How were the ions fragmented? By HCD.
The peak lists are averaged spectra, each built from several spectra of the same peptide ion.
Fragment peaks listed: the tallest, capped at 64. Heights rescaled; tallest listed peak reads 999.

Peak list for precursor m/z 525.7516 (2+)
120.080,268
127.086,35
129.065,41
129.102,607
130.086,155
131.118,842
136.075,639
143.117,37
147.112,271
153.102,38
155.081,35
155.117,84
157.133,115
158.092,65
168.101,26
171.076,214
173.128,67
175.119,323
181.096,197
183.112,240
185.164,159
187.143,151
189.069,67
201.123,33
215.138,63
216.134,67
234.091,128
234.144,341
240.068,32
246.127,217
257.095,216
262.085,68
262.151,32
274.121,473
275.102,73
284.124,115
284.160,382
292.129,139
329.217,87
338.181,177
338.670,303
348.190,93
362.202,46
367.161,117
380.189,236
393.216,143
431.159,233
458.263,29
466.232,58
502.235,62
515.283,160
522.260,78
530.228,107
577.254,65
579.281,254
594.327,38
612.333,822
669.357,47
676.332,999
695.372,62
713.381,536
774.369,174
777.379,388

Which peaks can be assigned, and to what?
147.112  y1 +K
393.216  y3 +M(ox)V
522.260  y4 +E
579.281  y5 +G
676.332  y6 +P
338.670  y6 2+
777.379  y7 +T
274.121  b2 +LC(cam)
129.102  y1-H2O
130.086  y1-NH3
329.217  y3-CH4SO
458.263  y4-CH4SO
515.283  y5-CH4SO
612.333  y6-CH4SO
713.381  y7-CH4SO
380.189  y7-H2O 2+
246.127  a2
284.124  int(PGE)
431.159  int(PGEM(ox))
530.228  int(PGEM(ox)V)

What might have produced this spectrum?
LC(cam)TPGEM(ox)VK
Confidence in the match: 99%

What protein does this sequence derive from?
Hydroperoxide isomerase ALOXE3 (ALOXE3, Q9BYJ1), residues 567 to 575.

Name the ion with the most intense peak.
m/z 676.332 is labelled y6, which refers to the last 6 residues (PGEMVK), charge 1+.